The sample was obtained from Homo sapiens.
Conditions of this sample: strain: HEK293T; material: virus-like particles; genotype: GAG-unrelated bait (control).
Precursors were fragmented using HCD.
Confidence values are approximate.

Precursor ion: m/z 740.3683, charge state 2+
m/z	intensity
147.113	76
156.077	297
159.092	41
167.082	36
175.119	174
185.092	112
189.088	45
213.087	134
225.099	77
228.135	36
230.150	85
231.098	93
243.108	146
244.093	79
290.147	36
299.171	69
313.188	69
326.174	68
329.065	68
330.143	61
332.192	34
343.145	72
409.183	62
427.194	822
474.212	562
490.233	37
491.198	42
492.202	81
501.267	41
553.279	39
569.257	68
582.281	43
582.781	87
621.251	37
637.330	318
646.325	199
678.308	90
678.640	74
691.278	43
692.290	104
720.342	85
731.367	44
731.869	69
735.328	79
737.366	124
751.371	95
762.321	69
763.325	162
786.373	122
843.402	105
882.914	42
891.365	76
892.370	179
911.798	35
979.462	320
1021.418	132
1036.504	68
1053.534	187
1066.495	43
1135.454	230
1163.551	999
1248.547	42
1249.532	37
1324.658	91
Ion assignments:
156.077 → y1
243.108 → y2
330.143 → y3
427.194 → y4
637.330 → y6
751.371 → y7
979.462 → y9
490.233 → y9++
1066.495 → y10
1163.551 → y11
582.281 → y11++
646.325 → y12++
189.088 → b2
501.267 → b5
843.402 → b8
1053.534 → b10
1324.658 → b13
225.099 → y2-H2O
409.183 → y4-H2O
299.171 → b3-H2O
1036.504 → b10-NH3
731.367 → p-H2O++
167.082 → int(PS-H2O)
185.092 → int(PS)
230.150 → int(TK)
313.188 → int(KPS)
343.145 → int(PMN)
553.279 → int(PMNPL)
731.869 → p-H2O++ isotope
Leading candidate: STKPSPMNPLPSSH - 99%
PTMs: none; Error: +2.2 ppm; Matched intensity: 57%; Bonds covered: 10 of 13; Organism: Homo sapiens; Residues whose order the peaks leave open: S1-T2, P6-M7, P9-L10